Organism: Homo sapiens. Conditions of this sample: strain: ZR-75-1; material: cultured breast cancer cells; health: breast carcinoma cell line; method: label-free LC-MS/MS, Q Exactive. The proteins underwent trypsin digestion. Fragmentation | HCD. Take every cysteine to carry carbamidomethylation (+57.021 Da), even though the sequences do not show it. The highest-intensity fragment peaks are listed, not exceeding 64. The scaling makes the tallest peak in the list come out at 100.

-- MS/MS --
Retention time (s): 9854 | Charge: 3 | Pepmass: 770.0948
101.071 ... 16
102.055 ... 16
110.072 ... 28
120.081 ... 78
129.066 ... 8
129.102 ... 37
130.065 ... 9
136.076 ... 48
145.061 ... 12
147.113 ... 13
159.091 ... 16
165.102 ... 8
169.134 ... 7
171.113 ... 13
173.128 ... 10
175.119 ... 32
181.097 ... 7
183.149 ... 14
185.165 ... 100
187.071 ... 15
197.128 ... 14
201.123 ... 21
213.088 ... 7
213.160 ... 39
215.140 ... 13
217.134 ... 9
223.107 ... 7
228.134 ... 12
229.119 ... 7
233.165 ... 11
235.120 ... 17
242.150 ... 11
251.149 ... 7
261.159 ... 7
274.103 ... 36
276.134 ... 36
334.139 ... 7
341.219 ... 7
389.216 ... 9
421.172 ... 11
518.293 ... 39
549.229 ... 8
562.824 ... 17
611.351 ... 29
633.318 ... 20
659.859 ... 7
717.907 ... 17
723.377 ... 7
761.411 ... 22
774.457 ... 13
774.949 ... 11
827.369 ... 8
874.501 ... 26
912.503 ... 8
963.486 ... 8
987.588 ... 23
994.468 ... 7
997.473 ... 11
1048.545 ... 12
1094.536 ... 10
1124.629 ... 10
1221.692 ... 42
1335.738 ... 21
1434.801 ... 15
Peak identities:
- immonium Q, 101.071
- immonium E, 102.055
- immonium H, 110.072
- immonium F, 120.081
- SG internal, 145.061
- LS-28 internal, 173.128
- y1, 175.119
- a2, 185.165
- GE internal, 187.071
- LT-18 internal, 197.128
- LS internal, 201.123
- b2, 213.160
- LT internal, 215.140
- DL internal, 229.119
- PH internal, 235.120
- QI internal, 242.150
- HL internal, 251.149
- SGE internal, 274.103
- FQ internal, 276.134
- GEF internal, 334.139
- QIV internal, 341.219
- FQI internal, 389.216
- SGEF internal, 421.172
- y4, 518.293
- y9^2, 562.824
- y10^2, 611.351
- b6, 633.318
- y11-17^2, 659.859
- y12^2, 717.907
- y6, 761.411
- y13^2, 774.457
- y7, 874.501
- y8, 987.588
- y18^2, 1048.545
- y9, 1124.629
- y10, 1221.692
- y11, 1335.738
Sequence: VLSGEFQIVNPHLLKDLTER 99%
Mods: none
Mass error: +1.7 ppm
Share of listed intensity explained: 72%
Cleavages seen: 12 of 19
Protein: Ribonucleoside-diphosphate reductase large subunit (RRM1, P23921)